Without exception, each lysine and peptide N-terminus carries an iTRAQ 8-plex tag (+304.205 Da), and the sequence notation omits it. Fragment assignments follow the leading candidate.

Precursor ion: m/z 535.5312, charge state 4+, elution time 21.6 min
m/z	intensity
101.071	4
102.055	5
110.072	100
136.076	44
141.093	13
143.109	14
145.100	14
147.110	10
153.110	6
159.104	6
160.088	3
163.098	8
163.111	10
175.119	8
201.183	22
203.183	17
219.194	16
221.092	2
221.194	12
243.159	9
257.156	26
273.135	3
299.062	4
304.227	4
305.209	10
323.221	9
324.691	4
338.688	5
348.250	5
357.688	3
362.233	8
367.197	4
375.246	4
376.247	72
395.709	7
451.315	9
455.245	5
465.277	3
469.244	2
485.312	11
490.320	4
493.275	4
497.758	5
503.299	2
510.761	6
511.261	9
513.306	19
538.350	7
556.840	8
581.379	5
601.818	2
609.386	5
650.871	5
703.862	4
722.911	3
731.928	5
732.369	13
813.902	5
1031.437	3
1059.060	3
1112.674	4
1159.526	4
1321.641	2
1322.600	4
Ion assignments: 451.315 y(1) +K; 538.350 y(2) +S; 609.386 y(3) +A; 601.818 y(8)(2+); 703.862 y(10)(2+) +GF; 732.369 y(11)(2+) +G; 813.902 y(12)(2+) +Y; 376.247 b(1) +A; 513.306 b(2) +H; 257.156 b(2)(2+); 338.688 b(3)(2+) +Y; 367.197 b(4)(2+) +G; 395.709 b(5)(2+) +G; 469.244 b(6)(2+) +F; 510.761 b(7)-H2O(2+); 348.250 a(1); 485.312 a(2); 221.092 internal YG; 101.071 imm Q; 110.072 imm H; 136.076 imm Y; 305.209 intact tag
Peptide matches:
1) AHYGGFTVQNEASK plus a sodium ion in place of a proton (+21.982 Da), site not determined, 0.90
Measured neutral mass: 2138.096 Da

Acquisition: The sample: organism: Mus musculus; strain: C57BL/6; material: circulating small extracellular vesicles from blood; extract: ultracentrifugation-purified small extracellular vesicles, tryptic peptides; diet: control diet and high fat diet samples mixed (iTRAQ). Digestion enzyme: trypsin. The instrument was Q Exactive.